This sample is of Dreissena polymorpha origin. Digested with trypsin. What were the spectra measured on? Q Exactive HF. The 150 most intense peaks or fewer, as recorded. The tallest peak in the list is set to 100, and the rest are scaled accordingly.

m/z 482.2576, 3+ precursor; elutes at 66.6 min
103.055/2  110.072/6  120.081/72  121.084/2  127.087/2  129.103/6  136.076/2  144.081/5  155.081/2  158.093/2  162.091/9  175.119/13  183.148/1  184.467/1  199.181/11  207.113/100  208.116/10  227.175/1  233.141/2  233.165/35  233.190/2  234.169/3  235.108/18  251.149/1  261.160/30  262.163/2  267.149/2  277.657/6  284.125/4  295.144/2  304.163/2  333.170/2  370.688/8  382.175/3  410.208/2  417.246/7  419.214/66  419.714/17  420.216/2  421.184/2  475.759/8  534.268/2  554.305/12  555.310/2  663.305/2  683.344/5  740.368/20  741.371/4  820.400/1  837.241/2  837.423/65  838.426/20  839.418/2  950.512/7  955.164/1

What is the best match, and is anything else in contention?
SFFLLPGEHLER (secure)

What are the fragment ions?
175.119 y1; 304.163 y2; 417.246 y3; 554.305 y4; 277.657 y4^2; 683.344 y5; 740.368 y6; 370.688 y6^2; 837.423 y7; 419.214 y7^2; 950.512 y8; 475.759 y8^2; 235.108 b2; 382.175 b3; 158.093 y1-NH3; 333.170 y5-H2O^2; 820.400 y7-NH3; 410.208 y7-H2O^2; 207.113 a2; 127.087 internal PG-CO; 155.081 internal PG; 199.181 internal LL-CO; 227.175 internal LL; 233.165 internal FL-CO; 251.149 internal HL; 261.160 internal FL; 267.149 internal FF-CO; 284.125 internal PGE; 295.144 internal FF; 421.184 internal PGEH; 534.268 internal PGEHL; 110.072 immonium H; 120.081 immonium F; 121.084 immonium F isotope; 208.116 a2 isotope; 234.169 internal FL-CO isotope; 262.163 internal FL isotope; 419.714 y7^2 isotope; 420.216 y7^2 2nd isotope; 555.310 y4 isotope; 741.371 y6 isotope; 838.426 y7 isotope

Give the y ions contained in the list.
y1, y2, y3, y4, y5, y6, y7 and y8.

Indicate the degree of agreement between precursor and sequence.
Calculated m/z: 482.2576; error: -0.1 ppm.